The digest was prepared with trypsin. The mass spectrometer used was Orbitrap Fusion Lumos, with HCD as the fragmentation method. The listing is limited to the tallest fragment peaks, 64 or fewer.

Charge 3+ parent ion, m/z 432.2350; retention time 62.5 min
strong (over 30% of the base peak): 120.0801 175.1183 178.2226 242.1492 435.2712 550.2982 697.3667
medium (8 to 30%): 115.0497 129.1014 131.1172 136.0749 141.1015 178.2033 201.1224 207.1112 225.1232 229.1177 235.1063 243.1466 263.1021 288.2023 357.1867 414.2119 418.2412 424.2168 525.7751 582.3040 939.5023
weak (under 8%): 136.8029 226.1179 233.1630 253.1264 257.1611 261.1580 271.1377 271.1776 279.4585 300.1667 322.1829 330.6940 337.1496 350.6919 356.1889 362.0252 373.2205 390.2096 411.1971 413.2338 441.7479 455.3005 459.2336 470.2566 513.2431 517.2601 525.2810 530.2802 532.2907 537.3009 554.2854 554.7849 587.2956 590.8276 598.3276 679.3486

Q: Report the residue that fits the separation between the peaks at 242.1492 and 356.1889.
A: With a residue mass of 114.0429, asparagine (N) matches the gap of 114.0397.

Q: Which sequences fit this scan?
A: LQNK[+114.0429]FDFLR
Estimated confidence: 0.99

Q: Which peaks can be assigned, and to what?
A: imm. F 120.08, y1 175.12, b2-NH3 225.12, internal FL-CO 233.16, internal FD-CO 235.11, b2 242.15, internal FL 261.16, internal FD 263.10, y2-NH3 271.18, y2 288.20, b3 356.19, internal NK[+114.0429] 357.19, internal K[+114.0429]F 390.21, y3-NH3 418.24, y3 435.27, y6²⁺ 470.26, y4-H2O 532.29, y4 550.30, y8-H2O²⁺ 582.30, b4 598.33, y5-H2O 679.35, y5 697.37, y6 939.50

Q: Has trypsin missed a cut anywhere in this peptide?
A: The peptide contains none.

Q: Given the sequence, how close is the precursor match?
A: The error is +0.2 ppm, given a calculated m/z of 432.2349.

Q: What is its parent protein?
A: DCN1-like protein 5 (DCUN1D5, Q9BTE7), residues 121 to 129.

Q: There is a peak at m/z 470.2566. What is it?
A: Peak m/z 470.2566 -> y6²⁺: the last 6 residues (KFDFLR), charge 2+.